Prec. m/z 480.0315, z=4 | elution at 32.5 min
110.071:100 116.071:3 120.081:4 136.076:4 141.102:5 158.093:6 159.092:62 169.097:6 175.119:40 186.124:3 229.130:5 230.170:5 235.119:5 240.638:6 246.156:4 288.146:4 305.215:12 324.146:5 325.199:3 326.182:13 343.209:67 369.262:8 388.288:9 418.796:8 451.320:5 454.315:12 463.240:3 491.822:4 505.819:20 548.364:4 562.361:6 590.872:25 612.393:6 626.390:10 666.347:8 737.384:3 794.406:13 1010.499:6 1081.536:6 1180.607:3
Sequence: [+304.2071]-K[+304.2071]VACIGAWHPAR
ID confidence: very strong
Modifications: a TMTpro tag on the N-terminus and a TMTpro tag on K1
Molecular formula: C75[13C]14H143N21[15N]4O19S
Error: -4.9 ppm
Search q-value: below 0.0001
Order taken from the database: none
Peak identities: 175.119 y1 | 246.156 y2 | 343.209 y3 | 240.638 y4^2 | 666.347 y5 | 737.384 y6 | 794.406 y7 | 1010.499 y9 | 1081.536 y10 | 1180.607 y11 | 369.262 b1^2 | 418.796 b2^2 | 454.315 b3^2 | 505.819 b4^2 | 562.361 b5^2 | 590.872 b6^2 | 626.390 b7^2 | 158.093 y1-NH3 | 229.130 y2-NH3 | 325.199 y3-H2O | 326.182 y3-NH3 | 463.240 y4-NH3 | 141.102 internal PA-CO | 169.097 internal PA | 235.119 internal HP | 324.146 internal WH | 110.071 Imm-H | 159.092 Imm-W | 305.215 whole tag

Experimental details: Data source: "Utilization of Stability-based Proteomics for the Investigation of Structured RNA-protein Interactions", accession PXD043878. Sample source (organism): Homo sapiens. Sample conditions: strain: LNCaP; material: nuclear lysate. Enzyme: trypsin. For these measurements the instrument was Orbitrap Exploris 480 and fragmentation was done by HCD.